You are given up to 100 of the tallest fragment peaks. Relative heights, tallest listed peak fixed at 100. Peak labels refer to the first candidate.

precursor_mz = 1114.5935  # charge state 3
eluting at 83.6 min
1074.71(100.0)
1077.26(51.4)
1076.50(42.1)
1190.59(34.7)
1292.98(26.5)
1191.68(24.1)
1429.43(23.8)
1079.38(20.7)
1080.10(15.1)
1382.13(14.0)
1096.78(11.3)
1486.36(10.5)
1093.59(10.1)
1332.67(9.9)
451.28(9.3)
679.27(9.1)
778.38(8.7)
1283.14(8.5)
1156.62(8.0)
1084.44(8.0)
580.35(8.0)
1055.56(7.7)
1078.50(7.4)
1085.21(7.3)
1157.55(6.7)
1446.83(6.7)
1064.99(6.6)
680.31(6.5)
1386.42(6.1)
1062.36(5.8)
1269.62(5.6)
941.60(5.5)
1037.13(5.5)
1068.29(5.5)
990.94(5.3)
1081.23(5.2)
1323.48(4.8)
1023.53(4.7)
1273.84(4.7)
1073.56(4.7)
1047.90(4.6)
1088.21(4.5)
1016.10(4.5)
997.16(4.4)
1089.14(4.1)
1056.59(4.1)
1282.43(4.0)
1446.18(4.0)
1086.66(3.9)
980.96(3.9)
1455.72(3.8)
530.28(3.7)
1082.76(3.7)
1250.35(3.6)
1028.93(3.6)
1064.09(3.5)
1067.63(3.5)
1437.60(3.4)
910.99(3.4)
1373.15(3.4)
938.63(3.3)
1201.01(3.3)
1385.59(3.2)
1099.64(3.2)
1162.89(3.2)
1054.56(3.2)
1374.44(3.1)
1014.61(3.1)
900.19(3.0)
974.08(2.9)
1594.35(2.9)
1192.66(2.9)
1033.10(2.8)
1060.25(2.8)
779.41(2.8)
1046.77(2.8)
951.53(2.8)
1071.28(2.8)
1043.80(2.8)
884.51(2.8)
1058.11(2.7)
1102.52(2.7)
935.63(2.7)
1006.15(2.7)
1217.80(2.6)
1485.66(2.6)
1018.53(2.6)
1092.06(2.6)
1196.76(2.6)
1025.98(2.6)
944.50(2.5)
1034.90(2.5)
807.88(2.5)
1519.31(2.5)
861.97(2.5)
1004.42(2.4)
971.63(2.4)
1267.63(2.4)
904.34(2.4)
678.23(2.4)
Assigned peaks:
- y1 +K(+304.21), 451.28
- y2 +E, 580.35
- y3 +V, 679.27
- y4 +V, 778.38
- y5 +Y, 941.60
- y6 +N, 1055.56
- y7 +T, 1156.62
- y17++, 1076.50
- y18++ +K(+304.21), 1292.98
- y20++ +SW, 1429.43
- b8, 1190.59
- b18++, 1093.59
- b21++ +TNY, 1283.14
- b22++ +V, 1332.67
- b23++ +V, 1382.13
- b24++ +E, 1446.18
- b18-H2O++, 1084.44
- y4 isotope, 779.41
- y6 isotope, 1056.59
- y7 isotope, 1157.55
- b8 isotope, 1191.68
Proposed peptide: NSAVISWK(+304.21)PPADDGGSWITNYVVEK(+304.21) [0.99]
PTMs: a TMTpro tag on K8 and a TMTpro tag on K25; Calculated mass: 3340.7589 Da; Mass error: -0.1 ppm; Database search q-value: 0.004; Source protein: Titin (TTN, Q8WZ42); Residues: 31665-31689; Organism: Homo sapiens; Order taken from the database: N1-I5, S6-W7, P9-I18

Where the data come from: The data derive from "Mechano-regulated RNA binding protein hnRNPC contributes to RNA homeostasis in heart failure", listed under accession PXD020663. The specimen is from Homo sapiens. Protease used: trypsin. Fragmentation was carried out by CID, with Orbitrap Fusion Lumos as the instrument. Fragment masses are of low resolution, good to about 0.5 m/z.